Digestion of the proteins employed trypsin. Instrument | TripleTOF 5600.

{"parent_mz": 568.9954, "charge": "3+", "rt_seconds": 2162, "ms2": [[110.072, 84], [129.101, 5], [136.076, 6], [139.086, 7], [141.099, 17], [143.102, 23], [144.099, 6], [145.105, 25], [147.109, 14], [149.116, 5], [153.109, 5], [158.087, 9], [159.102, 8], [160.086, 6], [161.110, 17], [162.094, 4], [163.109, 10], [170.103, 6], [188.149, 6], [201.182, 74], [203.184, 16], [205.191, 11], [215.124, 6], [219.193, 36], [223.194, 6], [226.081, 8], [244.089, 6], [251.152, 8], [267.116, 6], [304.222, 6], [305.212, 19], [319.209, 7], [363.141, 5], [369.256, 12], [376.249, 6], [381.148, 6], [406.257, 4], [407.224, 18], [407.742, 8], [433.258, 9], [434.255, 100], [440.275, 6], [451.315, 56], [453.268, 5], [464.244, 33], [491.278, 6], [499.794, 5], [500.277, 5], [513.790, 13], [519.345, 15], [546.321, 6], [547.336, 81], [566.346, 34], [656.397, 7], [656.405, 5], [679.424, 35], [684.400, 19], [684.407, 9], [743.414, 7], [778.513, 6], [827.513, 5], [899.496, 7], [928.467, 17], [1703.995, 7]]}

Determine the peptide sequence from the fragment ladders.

The neutral mass of the precursor (m/z 568.9954, 3+) is 1703.964 Da.

y ladder, starting at 19.018 for water plus a proton, read from the C-terminus:
y1 451.315: +432.297 = K(+304.21)
y2 566.346: +115.031 = D
y3 679.424: +113.078 = L/I
From: last y ion; to: whole peptide (MH+); difference: 1025.55 = an unassigned stretch

b ions, from the N-terminus, starting at a proton (1.007):
b1 434.255: +433.248 = E with the terminal +304.21
b2 547.336: +113.081 = L/I
b3 684.400: +137.064 = H

From b 684.400, y 679.424 and the neutral mass: 342.15 = an unassigned stretch

Together the steps give [iTRAQ8plex]-ELH<342.15>LDK[iTRAQ8plex], with each open stretch written as its mass. L is written for L/I.

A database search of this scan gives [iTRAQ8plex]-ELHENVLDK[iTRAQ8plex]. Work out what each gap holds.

342.15 = ENV (calculated 342.154)
Calculated mass 1703.967 Da; observed 1703.964 Da.

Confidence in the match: 99%
Peak identities:
110.072 → imm H
251.152 → LH internal
305.212 → intact tag
406.257 → a1
407.224 → b4++
434.255 → b1
451.315 → y1
464.244 → b5++
513.790 → b6++
519.345 → a2
547.336 → b2
566.346 → y2
656.405 → a3
679.424 → y3
684.400 → b3
778.513 → y4